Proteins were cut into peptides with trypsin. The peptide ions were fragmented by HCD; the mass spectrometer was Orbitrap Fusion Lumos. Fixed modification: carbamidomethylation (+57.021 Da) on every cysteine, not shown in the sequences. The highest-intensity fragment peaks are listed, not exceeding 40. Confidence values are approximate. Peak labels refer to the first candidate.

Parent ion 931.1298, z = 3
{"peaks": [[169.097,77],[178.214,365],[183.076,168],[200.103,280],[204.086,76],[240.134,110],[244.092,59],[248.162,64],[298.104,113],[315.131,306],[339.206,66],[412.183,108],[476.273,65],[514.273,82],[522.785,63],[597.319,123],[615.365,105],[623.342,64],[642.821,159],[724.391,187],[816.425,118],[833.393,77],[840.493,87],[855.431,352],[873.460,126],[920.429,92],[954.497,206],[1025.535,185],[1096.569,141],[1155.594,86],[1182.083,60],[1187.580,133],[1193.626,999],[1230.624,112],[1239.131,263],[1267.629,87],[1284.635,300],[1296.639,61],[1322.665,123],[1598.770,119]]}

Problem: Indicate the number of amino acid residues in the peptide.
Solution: Length: 27 residues.

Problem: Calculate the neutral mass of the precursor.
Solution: It comes to 2790.368 Da, via (m/z − 1.00728) × 3.

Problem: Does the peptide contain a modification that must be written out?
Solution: No, nothing to report.

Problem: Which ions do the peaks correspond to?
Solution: 248.162 y2+ +TK, 476.273 y4+ +DL, 623.342 y5+ +F, 724.391 y6+ +T, 855.431 y7+ +M, 954.497 y8+ +V, 1025.535 y9+ +A, 1096.569 y10+ +A, 1193.626 y11+ +P, 597.319 y11++, 1322.665 y12+ +E, 1239.131 y24++, 1296.639 y25++ +D, 200.103 b2+ +AQ, 315.131 b3+ +D, 412.183 b4+ +P, 1187.580 b12+, 1284.635 b13+ +P, 642.821 b13++, 1598.770 b16+ +GQE, 1182.083 y23-NH3++, 1230.624 y24-NH3++, 183.076 b2-NH3+, 298.104 b3-NH3+, 169.097 int PA, 240.134 int PAA, 244.092 int QD, 339.206 int PAAV, 615.365 int PPAVHL

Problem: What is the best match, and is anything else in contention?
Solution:
1. AQDPPAVHLSNGPGQEPAAVMTFDLTK, 99%

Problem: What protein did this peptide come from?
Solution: Sex hormone-binding globulin (SHBG, F6Z7P7), residues 129 to 155.

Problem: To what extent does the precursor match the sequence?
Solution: Since the calculated m/z is 931.1288, the error works out to +1.0 ppm.